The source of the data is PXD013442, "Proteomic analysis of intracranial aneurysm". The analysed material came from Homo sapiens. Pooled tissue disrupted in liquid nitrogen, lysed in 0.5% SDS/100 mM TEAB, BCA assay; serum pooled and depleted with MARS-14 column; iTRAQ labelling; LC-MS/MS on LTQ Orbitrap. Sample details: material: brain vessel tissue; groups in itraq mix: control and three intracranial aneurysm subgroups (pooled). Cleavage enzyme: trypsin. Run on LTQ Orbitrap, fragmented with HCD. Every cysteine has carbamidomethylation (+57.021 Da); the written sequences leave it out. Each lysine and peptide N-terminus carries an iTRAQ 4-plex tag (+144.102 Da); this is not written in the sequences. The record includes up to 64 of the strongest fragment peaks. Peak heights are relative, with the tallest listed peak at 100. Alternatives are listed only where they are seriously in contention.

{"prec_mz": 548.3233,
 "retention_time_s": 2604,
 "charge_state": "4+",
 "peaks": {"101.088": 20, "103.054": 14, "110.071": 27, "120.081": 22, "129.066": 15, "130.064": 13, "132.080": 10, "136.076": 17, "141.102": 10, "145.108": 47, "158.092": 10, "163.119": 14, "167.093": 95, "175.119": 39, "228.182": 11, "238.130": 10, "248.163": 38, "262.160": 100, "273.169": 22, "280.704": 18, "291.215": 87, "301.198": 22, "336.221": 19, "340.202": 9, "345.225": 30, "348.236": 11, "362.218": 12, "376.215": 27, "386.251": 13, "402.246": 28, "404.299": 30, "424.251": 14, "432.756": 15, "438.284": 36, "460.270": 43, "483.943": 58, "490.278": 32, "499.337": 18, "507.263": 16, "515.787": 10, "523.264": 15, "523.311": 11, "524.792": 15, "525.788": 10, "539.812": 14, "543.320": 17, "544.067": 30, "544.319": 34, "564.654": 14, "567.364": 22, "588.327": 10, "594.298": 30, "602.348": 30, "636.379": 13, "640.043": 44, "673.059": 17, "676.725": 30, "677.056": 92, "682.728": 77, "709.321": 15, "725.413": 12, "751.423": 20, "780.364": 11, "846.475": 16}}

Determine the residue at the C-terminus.
R = arginine.

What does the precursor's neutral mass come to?
The m/z less the proton mass (1.00728), all multiplied by 4, is 2189.264 Da.

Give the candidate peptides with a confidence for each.
QIILEKEETEELKR
Reliability: confident

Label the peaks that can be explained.
175.12 is y1, 280.70 is y3 2+, 345.23 is y4 2+, 460.27 is y6 2+, 524.79 is y7 2+, 725.41 is y9 2+, 483.94 is y9 3+, 846.48 is y11 2+, 564.65 is y11 3+, 602.35 is y12 3+, 640.04 is y13 3+, 273.17 is b1, 386.25 is b2, 499.34 is b3, 636.38 is b8 2+, 751.42 is b10 2+, 158.09 is y1-NH3, 336.22 is y4-H2O 2+, 515.79 is y7-H2O 2+, 544.07 is prec-NH3 4+, 145.11 is intact tag, 544.32 is prec-NH3 4+ iso1